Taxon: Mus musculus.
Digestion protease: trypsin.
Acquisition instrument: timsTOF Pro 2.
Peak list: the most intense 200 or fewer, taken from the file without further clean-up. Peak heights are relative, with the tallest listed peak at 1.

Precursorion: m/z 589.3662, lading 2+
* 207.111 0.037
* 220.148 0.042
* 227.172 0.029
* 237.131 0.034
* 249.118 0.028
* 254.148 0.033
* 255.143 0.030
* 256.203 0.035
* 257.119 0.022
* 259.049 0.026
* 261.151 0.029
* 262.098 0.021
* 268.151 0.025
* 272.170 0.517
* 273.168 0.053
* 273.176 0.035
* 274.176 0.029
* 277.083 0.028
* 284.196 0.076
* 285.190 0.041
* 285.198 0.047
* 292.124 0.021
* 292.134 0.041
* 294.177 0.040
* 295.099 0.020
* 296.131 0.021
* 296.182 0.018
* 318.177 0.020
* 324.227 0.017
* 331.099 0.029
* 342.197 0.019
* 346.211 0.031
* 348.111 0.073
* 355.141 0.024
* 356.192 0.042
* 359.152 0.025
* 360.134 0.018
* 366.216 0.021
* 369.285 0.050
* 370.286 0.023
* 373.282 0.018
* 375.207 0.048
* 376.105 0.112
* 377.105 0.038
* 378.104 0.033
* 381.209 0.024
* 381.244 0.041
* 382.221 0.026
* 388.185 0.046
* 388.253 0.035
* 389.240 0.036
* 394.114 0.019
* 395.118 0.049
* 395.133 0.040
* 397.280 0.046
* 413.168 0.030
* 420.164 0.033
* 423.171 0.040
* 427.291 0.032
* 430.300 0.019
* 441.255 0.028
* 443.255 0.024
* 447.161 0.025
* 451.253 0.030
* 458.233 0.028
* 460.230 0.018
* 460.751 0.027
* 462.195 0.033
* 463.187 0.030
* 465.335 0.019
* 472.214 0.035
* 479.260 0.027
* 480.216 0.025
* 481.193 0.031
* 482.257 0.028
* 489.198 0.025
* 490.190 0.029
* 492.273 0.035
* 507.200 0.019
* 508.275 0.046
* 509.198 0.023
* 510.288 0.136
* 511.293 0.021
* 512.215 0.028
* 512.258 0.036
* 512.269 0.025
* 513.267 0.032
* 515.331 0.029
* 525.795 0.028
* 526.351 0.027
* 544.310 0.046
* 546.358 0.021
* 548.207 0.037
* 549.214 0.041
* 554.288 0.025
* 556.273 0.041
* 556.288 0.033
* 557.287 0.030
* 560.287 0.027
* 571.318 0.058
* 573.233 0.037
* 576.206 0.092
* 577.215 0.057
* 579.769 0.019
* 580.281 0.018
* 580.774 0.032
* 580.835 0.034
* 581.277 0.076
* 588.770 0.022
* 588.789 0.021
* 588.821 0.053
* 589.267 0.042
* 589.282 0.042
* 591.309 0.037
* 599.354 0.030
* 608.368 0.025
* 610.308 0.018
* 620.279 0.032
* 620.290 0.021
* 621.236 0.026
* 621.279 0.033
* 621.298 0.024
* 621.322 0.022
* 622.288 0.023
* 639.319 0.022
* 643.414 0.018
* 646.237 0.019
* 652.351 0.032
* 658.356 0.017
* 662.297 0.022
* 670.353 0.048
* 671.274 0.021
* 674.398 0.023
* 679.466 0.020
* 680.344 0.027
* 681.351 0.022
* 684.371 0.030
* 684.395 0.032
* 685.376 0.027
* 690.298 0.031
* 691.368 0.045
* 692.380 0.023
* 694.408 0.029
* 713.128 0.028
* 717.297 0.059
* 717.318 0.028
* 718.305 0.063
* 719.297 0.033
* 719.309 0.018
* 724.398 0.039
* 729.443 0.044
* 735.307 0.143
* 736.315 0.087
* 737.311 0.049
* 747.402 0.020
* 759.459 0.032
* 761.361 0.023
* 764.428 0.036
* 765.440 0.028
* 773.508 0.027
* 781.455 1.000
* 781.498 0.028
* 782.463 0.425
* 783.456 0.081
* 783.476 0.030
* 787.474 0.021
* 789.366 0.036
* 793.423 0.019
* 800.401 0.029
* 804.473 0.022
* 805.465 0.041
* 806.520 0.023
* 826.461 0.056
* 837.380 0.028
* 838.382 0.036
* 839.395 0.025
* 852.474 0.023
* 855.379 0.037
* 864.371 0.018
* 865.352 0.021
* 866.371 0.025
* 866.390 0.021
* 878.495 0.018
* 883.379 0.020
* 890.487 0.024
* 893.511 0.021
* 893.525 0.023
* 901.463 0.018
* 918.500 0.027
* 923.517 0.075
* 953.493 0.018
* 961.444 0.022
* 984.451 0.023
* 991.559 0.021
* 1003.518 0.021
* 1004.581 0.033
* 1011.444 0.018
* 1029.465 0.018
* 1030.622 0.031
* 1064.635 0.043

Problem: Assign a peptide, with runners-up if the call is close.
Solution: LGLIPILADPR - almost certain, 99%

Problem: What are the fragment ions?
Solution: 255.143 y2-NH3, 256.203 a3, 272.170 y2, 273.176 y2 iso1, 284.196 b3, 324.227 internal LIP, 369.285 a4, 370.286 a4 iso1, 382.221 y7-H2O^2, 397.280 b4, 458.233 y4, 510.288 internal PILAD, 511.293 internal PILAD iso1, 554.288 y5-NH3, 571.318 y5, 684.395 y6, 764.428 y7-NH3, 781.455 y7, 782.463 y7 iso1, 1064.635 y10

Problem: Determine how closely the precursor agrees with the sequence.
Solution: The calculated m/z comes out at 589.3688, for an error of -4.4 ppm.